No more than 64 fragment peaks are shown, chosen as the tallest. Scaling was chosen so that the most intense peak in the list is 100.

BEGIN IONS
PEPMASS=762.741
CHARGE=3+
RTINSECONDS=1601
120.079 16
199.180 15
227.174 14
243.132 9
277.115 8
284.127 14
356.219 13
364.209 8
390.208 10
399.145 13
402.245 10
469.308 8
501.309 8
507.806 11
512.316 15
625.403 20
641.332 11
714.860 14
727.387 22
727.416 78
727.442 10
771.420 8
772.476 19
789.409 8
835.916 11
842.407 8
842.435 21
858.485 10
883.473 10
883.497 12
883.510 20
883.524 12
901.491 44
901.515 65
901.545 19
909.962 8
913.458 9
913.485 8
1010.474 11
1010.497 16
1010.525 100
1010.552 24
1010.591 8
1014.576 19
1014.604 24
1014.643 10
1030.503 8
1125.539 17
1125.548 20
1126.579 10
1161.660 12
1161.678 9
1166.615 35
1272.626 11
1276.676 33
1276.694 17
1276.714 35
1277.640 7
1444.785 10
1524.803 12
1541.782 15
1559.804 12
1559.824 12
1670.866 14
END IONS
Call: LIELFELFDPADPEVVAGRR
Conf.: 90%
Chemical formula: C105H164N26O31 | Theoretical neutral mass: 2285.2056 Da | Neutral mass: 2285.201 Da
What each peak is:
883.510  y8
1166.615  y11
641.332  y12 2+
714.860  y13 2+
1541.782  y14
771.420  y14 2+
1670.866  y15
835.916  y15 2+
1030.503  y18 2+
227.174  b2
356.219  b3
469.308  b4
858.485  b7
1524.803  y14-NH3
727.416  b6-H2O
199.180  a2
284.127  internal DPA
399.145  internal DPAD
120.079  imm(F)

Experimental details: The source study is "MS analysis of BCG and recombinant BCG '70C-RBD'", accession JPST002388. Proteolysis was carried out with trypsin. MS instrument: TripleTOF 5600.